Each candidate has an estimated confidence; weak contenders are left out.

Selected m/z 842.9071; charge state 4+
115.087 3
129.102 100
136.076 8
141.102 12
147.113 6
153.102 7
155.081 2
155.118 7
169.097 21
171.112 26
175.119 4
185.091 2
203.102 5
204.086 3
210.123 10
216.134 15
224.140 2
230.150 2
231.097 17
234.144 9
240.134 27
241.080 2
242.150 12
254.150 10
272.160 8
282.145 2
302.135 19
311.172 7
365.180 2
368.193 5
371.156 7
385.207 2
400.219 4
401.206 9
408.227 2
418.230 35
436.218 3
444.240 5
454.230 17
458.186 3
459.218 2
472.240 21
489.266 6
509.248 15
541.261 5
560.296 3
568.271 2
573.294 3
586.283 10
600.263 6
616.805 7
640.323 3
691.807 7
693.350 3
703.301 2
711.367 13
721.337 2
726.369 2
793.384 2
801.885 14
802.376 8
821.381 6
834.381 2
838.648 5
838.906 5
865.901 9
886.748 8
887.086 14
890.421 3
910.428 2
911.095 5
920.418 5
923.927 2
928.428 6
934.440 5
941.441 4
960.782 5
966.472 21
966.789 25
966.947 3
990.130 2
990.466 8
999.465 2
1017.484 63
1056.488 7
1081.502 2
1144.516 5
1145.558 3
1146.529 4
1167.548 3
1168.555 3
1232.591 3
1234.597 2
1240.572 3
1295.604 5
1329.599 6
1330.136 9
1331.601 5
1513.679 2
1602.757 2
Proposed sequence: [Acetyl]-KTEAPAAPAAQETKSDGAPASDSKPGSSEAAPSSK (prob. 0.99)
PTMs: acetylation on the N-terminus; Elemental formula: C139H226N40O57; Monoisotopic mass: 3367.6016 Da; Mass error: -0.7 ppm; Bond coverage: 19 of 34; From protein: Brain acid soluble protein 1 (BASP1, P80723); Protein positions: 150-184; Order taken from the database: P5-A6, P8-E12, T13-K14, S15-D16, G17-A18, P19-D22, G26-E29, P32-S33
Assignments: 147.113 is y1, 234.144 is y2, 418.230 is y4, 489.266 is y5, 560.296 is y6, 920.418 is y10, 1017.484 is y11, 509.248 is y11^2+, 1145.558 is y12, 573.294 is y12^2+, 1232.591 is y13, 616.805 is y13^2+, 1602.757 is y17, 801.885 is y17^2+, 865.901 is y19^2+, 966.947 is y21^2+, 1081.502 is y23^2+, 721.337 is y23^3+, 886.748 is y28^3+, 910.428 is y29^3+, 966.472 is y31^3+, 990.130 is y32^3+, 171.112 is b1, 272.160 is b2, 401.206 is b3, 472.240 is b4, 640.323 is b6, 711.367 is b7, 960.782 is b30^3+, 129.102 is y1-H2O, 216.134 is y2-H2O, 400.219 is y4-H2O, 999.465 is y11-H2O, 793.384 is y17-NH3^2+, 254.150 is b2-H2O, 454.230 is b4-H2O, 693.350 is b7-H2O, 923.927 is b19-NH3^2+, 1167.548 is b24-H2O^2+, 838.648 is precursor-NH3^4+, 141.102 is int(AP-CO), 155.081 is int(PG), 169.097 is int(AP), 185.091 is int(PS), 203.102 is int(TE-CO), 230.150 is int(TK), 231.097 is int(TE), 240.134 is int(APA), 302.135 is int(TEA), 311.172 is int(APAA), 368.193 is int(PAAQ), 371.156 is int(PASD), 458.186 is int(PASDS), 586.283 is int(PASDSK), 838.906 is precursor-NH3^4+ iso1, 887.086 is y28^3+ iso1, 990.466 is y32^3+ iso1

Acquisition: Species sampled: Homo sapiens. Experimental condition: run type: fraction series; material: post-mortem brain tissue; clinical group: dementia; fraction: ERLIC fraction 12. The peptides come from proteins digested with trypsin. Fragment ions were generated by HCD.